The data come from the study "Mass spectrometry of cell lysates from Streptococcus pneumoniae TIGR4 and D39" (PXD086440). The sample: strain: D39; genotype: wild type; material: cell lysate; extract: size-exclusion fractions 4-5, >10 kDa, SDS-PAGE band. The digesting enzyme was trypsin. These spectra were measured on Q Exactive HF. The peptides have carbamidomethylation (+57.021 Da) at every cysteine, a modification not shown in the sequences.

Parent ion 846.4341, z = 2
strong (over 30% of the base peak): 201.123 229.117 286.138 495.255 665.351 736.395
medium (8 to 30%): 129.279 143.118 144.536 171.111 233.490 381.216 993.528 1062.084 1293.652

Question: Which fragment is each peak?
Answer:
381.216	y3
495.255	y4
665.351	y6
736.395	y7
993.528	y10
1293.652	y13
229.117	b2
286.138	b3
201.123	a2
143.118	int IG-CO
171.111	int IG

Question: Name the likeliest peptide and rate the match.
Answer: DIGLANDGSIAGINYAK [0.99]

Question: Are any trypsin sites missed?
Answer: No, none.

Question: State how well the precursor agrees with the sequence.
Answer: That is an error of +0.6 ppm, since the calculated m/z is 846.4336.